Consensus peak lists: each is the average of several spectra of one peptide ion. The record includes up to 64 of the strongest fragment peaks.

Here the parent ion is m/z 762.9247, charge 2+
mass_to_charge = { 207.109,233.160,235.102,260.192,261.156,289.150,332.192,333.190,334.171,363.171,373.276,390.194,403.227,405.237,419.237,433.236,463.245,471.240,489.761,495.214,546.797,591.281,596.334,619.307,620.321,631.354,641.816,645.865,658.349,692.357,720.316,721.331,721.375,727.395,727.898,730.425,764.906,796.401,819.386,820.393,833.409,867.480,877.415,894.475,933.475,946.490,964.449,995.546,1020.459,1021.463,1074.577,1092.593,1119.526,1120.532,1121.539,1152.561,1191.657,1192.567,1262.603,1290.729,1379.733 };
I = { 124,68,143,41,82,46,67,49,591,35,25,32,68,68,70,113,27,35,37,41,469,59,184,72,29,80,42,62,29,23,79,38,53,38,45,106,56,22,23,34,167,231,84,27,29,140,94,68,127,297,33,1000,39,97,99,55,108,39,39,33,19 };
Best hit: AYVVPQHVEELLK - 0.99
Modified residues: none | Formula: C71H113N17O20 | Calculated mass: 1523.8348 Da | Explained intensity: 65% | Bond coverage: 10 of 12 | Residues the ladder does not order: L12-K13
Fragment ions:
y9	1092.593
b3	334.171
y9^2	546.797
y7	867.480
y10^2	596.334
b2	235.102
a2	207.109
b4	433.236
y10	1191.657
y6	730.425
y5	631.354
PQHVEE internal	720.316
y8	995.546
a4	405.237
y11^2	645.865
PQHVE internal	591.281
b10	1152.561
y12^2 13C	727.898
HVEE internal	495.214
y2	260.192
y12^2	727.395
PQHVEE internal 13C	721.331
y8-NH3^2	489.761
PQH internal	363.171
VEEL internal	471.240
y11	1290.729
y9-H2O	1074.577
b6	658.349
b8	894.475
y3	373.276

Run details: The analysed material came from Zea mays. Spectra were acquired by CID fragmentation.